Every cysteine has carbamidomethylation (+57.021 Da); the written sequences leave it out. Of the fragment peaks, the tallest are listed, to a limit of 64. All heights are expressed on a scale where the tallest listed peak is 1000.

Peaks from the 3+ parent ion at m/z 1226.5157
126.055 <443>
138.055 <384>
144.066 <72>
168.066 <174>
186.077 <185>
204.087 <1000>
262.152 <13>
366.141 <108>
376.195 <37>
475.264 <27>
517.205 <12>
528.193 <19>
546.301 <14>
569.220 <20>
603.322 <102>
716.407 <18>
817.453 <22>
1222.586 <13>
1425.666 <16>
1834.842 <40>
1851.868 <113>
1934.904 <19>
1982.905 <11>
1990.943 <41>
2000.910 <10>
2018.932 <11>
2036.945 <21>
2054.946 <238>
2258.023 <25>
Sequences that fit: {"WTNDLGSN[+1825.6610]M[+15.9949]TIGAVNSR": "90%"}
Mods: an N-glycan of composition HexNAc5Hex5 on N8 and oxidation on M9
Chemical formula: C146H237N29O78S
Calculated mass: 3676.5191 Da
Share of listed intensity explained: 80%
Cleavages seen: 9 of 16
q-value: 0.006
Neutral mass: 3676.525 Da
Residues the ladder does not order: W1-D4, G6-M9, S16-R17
Fragment ions:
126.055 <443> unknown
138.055 <384> HexNAc fragment oxonium
144.066 <72> HexNAc fragment oxonium
168.066 <174> HexNAc-2H2O oxonium
186.077 <185> HexNAc-H2O oxonium
204.087 <1000> HexNAc oxonium
262.152 <13> y2
366.141 <108> HexHexNAc oxonium
376.195 <37> y3
475.264 <27> y4
517.205 <12> b4
528.193 <19> Hex2HexNAc oxonium
546.301 <14> y5
569.220 <20> unknown
603.322 <102> y6
716.407 <18> y7
817.453 <22> y8
1222.586 <13> y12
1425.666 <16> unknown
1834.842 <40> unknown
1851.868 <113> Y0
1934.904 <19> unknown
1982.905 <11> unknown
1990.943 <41> unknown
2000.910 <10> unknown
2018.932 <11> unknown
2036.945 <21> unknown
2054.946 <238> Y1
2258.023 <25> Y2

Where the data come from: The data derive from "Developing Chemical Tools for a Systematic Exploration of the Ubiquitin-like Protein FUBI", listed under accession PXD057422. The sample analysed here came from Homo sapiens. Sample conditions: strain: HEK293T; material: cell lysate pulldown; extract: neutravidin affinity pulldown. Proteins were proteolysed with trypsin. Source instrument: Orbitrap Exploris 480. Fragments with a clear isotope pattern were recalculated as singly charged ions.